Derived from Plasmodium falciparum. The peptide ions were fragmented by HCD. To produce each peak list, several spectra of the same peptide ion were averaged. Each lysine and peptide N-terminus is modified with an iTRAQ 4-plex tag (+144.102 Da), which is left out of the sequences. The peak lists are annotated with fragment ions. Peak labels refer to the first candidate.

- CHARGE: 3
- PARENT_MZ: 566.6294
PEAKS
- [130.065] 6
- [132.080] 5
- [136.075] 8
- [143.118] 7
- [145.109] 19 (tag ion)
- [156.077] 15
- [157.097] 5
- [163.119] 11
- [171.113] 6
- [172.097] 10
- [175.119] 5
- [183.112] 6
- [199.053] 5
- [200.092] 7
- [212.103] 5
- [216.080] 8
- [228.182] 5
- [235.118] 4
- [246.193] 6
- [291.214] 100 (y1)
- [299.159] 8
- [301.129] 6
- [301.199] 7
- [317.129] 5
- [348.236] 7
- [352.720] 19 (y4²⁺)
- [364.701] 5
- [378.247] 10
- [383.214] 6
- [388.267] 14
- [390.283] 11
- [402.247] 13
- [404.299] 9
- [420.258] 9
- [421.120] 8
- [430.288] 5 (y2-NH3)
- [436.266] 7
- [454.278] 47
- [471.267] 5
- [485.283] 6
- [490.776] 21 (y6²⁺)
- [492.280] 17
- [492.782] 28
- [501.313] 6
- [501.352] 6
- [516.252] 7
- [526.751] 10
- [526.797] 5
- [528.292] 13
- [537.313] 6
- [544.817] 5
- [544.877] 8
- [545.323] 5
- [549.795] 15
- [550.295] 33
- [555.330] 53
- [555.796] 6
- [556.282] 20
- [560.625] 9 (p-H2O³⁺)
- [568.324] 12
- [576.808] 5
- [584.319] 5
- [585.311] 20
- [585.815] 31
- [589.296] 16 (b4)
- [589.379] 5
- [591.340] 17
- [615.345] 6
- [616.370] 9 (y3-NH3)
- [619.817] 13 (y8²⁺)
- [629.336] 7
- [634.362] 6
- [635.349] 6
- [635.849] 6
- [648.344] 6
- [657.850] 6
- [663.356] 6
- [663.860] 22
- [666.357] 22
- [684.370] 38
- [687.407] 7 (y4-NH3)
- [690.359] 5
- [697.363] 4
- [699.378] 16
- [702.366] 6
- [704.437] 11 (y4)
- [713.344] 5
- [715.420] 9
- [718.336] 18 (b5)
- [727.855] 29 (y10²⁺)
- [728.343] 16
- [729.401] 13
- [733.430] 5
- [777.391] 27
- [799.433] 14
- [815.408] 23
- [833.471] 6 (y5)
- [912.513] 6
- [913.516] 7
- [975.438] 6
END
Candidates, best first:
1) VSEEEFEAWRK [confident]
Mods: only the fixed ones
Molecular formula: C71[13C]6H116N18[15N]2O23
Monoisotopic mass: 1696.8664 Da
Intensity explained: 23%
Order taken from the database: S2-E3, A8-R10